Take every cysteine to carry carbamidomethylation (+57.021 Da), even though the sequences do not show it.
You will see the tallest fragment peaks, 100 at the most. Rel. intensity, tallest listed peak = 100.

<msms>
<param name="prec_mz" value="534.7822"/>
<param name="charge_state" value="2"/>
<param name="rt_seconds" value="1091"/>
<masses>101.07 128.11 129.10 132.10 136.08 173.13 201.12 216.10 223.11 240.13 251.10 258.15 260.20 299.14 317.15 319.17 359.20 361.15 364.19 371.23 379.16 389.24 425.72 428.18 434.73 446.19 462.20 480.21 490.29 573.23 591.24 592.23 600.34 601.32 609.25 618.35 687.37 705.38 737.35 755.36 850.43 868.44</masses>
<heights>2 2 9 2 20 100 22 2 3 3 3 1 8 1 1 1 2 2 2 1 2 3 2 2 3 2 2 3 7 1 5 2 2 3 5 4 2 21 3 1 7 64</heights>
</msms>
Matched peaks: y_1 = 132.10, y_2 = 260.20, y_3 = 389.24, y_4 = 490.29, y_5 = 618.35, y_6 = 705.38, y_7 = 868.44, y_7++ = 434.73, b_2 = 201.12, b_3 = 364.19, y_3-H2O = 371.23, y_5-H2O = 600.34, y_5-NH3 = 601.32, y_6-H2O = 687.37, y_7-H2O = 850.43, y_7-H2O++ = 425.72, a_2 = 173.13, int(SQ) = 216.10, int(YS-CO) = 223.11, int(EK-H2O) = 240.13, int(YS) = 251.10, int(EK) = 258.15, int(SQT-H2O) = 299.14, int(SQT) = 317.15, int(TEK) = 359.20, int(YSQ-H2O) = 361.15, int(YSQ) = 379.16, int(SQTE) = 446.19, int(YSQT) = 480.21, Q immonium = 101.07, Y immonium = 136.08
Match: SIYSQTEKL - 0.99
Theoretical neutral mass: 1067.5499 Da
Intensity explained: 90%
Protein: Semenogelin-1 (SEMG1, P04279)

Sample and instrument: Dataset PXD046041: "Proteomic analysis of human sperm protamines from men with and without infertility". Sample: Homo sapiens. Protein cleavage by trypsin. Instrument = Orbitrap Fusion Lumos.